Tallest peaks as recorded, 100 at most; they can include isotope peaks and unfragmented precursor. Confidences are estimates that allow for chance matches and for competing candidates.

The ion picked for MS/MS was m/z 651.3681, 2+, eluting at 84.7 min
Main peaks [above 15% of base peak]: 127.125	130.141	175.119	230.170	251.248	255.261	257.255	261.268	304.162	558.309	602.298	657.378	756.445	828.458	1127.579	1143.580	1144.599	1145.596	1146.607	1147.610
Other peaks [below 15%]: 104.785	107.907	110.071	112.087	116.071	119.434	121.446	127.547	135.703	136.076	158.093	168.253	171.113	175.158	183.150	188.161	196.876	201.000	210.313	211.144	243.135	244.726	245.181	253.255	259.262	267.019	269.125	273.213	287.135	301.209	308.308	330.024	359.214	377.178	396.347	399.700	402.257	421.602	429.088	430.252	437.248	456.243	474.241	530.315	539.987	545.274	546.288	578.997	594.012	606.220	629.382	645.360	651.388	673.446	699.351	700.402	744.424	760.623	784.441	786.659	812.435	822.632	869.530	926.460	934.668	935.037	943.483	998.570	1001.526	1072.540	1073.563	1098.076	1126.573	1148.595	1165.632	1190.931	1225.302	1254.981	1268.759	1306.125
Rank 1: [TMT6plex]-AEQVVLEER, almost certain
Modified residues: a TMT 6/10/11-plex tag on the N-terminus
Chemical formula: C53[13C]4H97N14[15N]O19
Calculated monoisotopic mass: 1300.7190 Da
Precursor error: +2.1 ppm
Intensity explained: 33%
Backbone bonds with an ion: 8 of 8
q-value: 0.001
Assignments:
175.119: y(1)
304.162: y(2)
546.288: y(4)
645.360: y(5)
744.424: y(6)
1001.526: y(8)
301.209: b(1)
430.252: b(2)
558.309: b(3)
657.378: b(4)
756.445: b(5)
869.530: b(6)
998.570: b(7)
158.093: y(1)-NH3
287.135: y(2)-NH3
273.213: a(1)
402.257: a(2)
530.315: a(3)
629.382: a(4)
456.243: int EQVV
112.087: imm R-NH3
230.170: intact tag
127.125: tag reporter
130.141: tag reporter

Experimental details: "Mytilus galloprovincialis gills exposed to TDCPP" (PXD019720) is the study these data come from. Taxon: Mytilus galloprovincialis. Sample details: run type: fraction series; material: gills; mixed conditions: control, solvent control (acetone) and TDCPP 10 µg/L at 7 and 28 days; extract: high pH reversed-phase peptide fraction; fraction: fraction 1. The sample was digested using trypsin. Measured on LTQ Orbitrap Elite.